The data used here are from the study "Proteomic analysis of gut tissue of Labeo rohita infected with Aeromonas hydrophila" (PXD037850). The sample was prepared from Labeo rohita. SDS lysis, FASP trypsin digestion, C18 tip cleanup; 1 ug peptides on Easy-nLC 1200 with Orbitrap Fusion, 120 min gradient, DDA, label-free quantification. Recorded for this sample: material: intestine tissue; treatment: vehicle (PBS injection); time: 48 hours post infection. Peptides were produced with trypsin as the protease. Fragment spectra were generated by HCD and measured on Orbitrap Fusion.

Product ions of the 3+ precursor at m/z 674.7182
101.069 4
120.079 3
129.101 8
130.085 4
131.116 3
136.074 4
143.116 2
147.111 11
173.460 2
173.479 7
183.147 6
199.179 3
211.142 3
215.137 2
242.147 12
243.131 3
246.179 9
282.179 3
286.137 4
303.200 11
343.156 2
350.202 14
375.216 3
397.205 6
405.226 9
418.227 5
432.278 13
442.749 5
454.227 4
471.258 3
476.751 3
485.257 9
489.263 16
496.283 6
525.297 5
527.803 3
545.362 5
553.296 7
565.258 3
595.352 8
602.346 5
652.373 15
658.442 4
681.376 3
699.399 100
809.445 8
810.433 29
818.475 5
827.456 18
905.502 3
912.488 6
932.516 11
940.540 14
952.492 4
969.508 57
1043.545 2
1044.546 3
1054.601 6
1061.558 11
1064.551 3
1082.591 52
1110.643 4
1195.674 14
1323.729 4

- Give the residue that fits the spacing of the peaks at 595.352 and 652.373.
  The spacing of 57.021 matches glycine (G), whose residue mass is 57.021.

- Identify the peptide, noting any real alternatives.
  KGPNVVGPYGLLQPIADGVK, almost certain, 99%

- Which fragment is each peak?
  101.07	immonium Q
129.10	y1-H2O
130.09	y1-NH3
136.07	immonium Y
147.11	y1
183.15	int PI-CO
211.14	int PI
242.15	int LQ
246.18	y2
282.18	int PIA
303.20	y3
343.16	int ADGV
350.20	y7^2
375.22	b8^2
397.21	int PIAD
405.23	y8-H2O^2
418.23	y4
454.23	int PIADG
485.26	b10^2
489.26	y5
496.28	b5
553.30	int PIADGV
595.35	b6
602.35	y6
652.37	b7
699.40	y7
809.45	y8-H2O
810.43	y8-NH3
827.46	y8
912.49	b9
940.54	y9
969.51	b10
1054.60	a11
1082.59	b11
1110.64	y11
1195.67	b12
1323.73	b13
Probably mixed in: GDIENC[Carbamidomethyl]LISVVK (2+, m/z 673.85): b3 286.14, y4 432.28, y5 545.36, y6 658.44, y7 818.48, y8 932.52, y9 1061.56